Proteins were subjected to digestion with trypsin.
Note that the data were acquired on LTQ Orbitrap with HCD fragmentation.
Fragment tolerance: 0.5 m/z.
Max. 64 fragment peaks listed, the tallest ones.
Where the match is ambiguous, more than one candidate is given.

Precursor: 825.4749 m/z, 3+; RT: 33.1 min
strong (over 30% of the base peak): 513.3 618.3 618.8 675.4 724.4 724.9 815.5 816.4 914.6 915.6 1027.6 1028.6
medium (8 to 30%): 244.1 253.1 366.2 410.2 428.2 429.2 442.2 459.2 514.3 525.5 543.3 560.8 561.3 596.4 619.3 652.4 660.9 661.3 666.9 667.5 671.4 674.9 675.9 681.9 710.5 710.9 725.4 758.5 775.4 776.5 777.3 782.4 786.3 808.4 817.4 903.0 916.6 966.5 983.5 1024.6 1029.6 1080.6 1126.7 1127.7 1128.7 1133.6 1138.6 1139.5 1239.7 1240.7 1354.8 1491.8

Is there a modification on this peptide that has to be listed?
No, none.

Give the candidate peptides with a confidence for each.
DAKLDKAQIHDLVLVGGSTRIPK
Reliability: 99%

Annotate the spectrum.
244.1 [y2], 513.3 [y4], 758.5 [y7], 815.5 [y8], 914.6 [y9], 1027.6 [y10], 1126.7 [y11], 1239.7 [y12], 1354.8 [y13], 1491.8 [y14], 903.0 [y17(2+)], 1080.6 [y20(2+)], 428.2 [b4], 543.3 [b5], 671.4 [b6], 983.5 [b9], 561.3 [b10(2+)], 618.3 [b11(2+)], 674.9 [b12(2+)], 724.9 [b13(2+)], 410.2 [b4-H2O], 966.5 [b9-NH3 or y18(2+)], 514.3 [y4 iso1], 816.4 [y8 iso1], 915.6 [y9 iso1], 1028.6 [y10 iso1], 1127.7 [y11 iso1], 1240.7 [y12 iso1]

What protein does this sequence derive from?
Heat shock 70 kDa protein 1A (HSPA1A, P0DMV8), residues 323 to 345.

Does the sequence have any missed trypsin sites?
Yes; the enzyme missed 3, after K3, K6 and R20.